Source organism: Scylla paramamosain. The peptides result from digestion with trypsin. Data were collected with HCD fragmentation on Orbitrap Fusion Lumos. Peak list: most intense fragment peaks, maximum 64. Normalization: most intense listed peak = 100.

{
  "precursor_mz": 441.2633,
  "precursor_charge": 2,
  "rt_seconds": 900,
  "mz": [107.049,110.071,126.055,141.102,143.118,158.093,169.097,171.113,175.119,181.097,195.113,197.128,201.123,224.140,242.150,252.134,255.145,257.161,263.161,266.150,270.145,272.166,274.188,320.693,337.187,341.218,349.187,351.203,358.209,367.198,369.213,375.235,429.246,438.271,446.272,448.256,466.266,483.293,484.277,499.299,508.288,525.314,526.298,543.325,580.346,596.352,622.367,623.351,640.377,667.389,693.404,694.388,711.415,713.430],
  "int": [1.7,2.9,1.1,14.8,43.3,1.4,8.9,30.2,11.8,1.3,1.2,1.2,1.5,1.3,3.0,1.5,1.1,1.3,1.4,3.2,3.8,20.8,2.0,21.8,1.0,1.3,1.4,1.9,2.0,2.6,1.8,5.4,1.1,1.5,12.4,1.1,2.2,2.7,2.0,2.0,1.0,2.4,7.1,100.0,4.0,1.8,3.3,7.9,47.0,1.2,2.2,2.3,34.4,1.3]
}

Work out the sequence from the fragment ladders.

The precursor, m/z 441.2633 with charge state 2+, has neutral mass 880.512 Da.

Beginning at water plus a proton (19.018), read the y ions from the C-terminus:
y1 175.119: +156.101 = R
y2 274.188: +99.069 = V
y3 375.235: +101.047 = T
y4 446.272: +71.037 = A
y5 543.325: +97.053 = P
y6 640.377: +97.052 = P
y7 711.415: +71.038 = A
Intact peptide (MH+) less the final y ion: 170.10 = possibly A + V, or G + L/I

Reading from the N-terminal end, the b series starts at a proton (1.007):
b2 171.113: +170.106 = possibly A + V, or G + L/I
b3 242.150: +71.037 = A

Putting the steps together: {170.106}APPATVR. This is not a full sequence.

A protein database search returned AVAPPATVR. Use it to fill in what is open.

AV accounts for the 170.106 gap (calc. 170.106).
Peptide mass: 880.513 Da (calculated).

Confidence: confident, 99%
Fragment ions: {"543.33": "y(5)", "640.38": "y(6)", "143.12": "a(2)", "711.42": "y(7)", "171.11": "b(2)", "320.69": "y(6)(2+)", "272.17": "y(5)(2+)", "141.10": "internal AP-CO", "446.27": "y(4)", "175.12": "y(1)", "169.10": "internal AP", "623.35": "y(6)-NH3", "526.30": "y(5)-NH3", "375.24": "y(3)", "270.15": "internal PAT", "622.37": "y(6)-H2O", "266.15": "internal APP", "242.15": "b(3)", "367.20": "internal PPAT", "525.31": "y(5)-H2O", "694.39": "y(7)-NH3", "693.40": "y(7)-H2O", "466.27": "internal PPATV", "274.19": "y(2)", "358.21": "y(3)-NH3", "369.21": "internal PATV", "201.12": "internal TV", "252.13": "internal PAT-H2O", "158.09": "y(1)-NH3", "263.16": "y(5)-H2O(2+)", "257.16": "y(2)-NH3", "224.14": "b(3)-H2O", "195.11": "internal PP", "429.25": "y(4)-NH3", "337.19": "internal APPA"}